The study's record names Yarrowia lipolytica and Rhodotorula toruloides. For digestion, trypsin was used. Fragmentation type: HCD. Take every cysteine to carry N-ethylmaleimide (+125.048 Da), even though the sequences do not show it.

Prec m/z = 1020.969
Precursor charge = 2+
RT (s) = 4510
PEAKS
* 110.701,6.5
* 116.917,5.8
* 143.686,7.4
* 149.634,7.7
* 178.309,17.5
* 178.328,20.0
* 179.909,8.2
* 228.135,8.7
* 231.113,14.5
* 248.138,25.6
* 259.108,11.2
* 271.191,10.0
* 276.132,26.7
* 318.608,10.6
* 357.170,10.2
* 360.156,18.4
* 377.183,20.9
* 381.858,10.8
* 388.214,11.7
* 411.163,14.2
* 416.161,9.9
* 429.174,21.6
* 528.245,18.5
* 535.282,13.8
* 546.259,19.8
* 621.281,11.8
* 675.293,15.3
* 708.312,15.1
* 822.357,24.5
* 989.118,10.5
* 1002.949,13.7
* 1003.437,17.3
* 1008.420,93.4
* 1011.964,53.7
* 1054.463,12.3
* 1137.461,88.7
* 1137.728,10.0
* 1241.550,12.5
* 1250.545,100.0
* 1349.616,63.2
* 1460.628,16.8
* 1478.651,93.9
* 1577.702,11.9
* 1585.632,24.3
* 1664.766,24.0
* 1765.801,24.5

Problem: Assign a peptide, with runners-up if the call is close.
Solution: QFTSVEVLEGENSFACR
Estimated probability: 0.99

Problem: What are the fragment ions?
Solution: 1250.545 y10+, 1478.651 y12+, 1008.420 y8+, 1137.461 y9+, 1349.616 y11+, 1011.964 precursor-H2O++, 276.132 b2+, 248.138 a2+, 822.357 y6+, 1765.801 y15+, 1664.766 y14+, 377.183 b3+, 546.259 b5-NH3+, 360.156 b3-NH3+, 675.293 b6-NH3+, 708.312 y5+, 621.281 y4+, 259.108 b2-NH3+

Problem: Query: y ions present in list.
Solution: y4, y5, y6, y8, y9, y10, y11, y12, y14 and y15.